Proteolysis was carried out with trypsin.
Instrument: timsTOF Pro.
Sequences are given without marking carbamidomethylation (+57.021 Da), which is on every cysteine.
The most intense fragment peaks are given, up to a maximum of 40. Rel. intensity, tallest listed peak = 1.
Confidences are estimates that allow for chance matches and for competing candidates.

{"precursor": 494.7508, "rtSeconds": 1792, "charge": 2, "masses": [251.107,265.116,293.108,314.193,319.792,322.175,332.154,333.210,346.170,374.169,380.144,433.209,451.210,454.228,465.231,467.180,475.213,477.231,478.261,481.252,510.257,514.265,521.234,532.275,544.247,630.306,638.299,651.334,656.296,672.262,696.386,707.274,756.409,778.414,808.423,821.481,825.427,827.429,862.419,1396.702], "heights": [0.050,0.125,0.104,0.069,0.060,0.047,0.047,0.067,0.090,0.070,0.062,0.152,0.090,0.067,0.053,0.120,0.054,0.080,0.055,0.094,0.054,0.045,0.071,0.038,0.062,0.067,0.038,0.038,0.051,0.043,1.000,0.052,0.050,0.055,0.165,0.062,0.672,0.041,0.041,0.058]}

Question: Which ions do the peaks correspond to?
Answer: a2 at 265.116, b2 at 293.108, y3 at 333.210, b3 at 380.144, b4-H2O at 475.213, y4-H2O at 478.261, b5 at 656.296, y6 at 696.386, y7 at 825.427

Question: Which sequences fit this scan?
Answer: YESIYSVK
Probability correct: 0.95

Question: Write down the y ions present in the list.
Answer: y3, y6 and y7.

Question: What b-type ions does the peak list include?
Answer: b2, b3 and b5.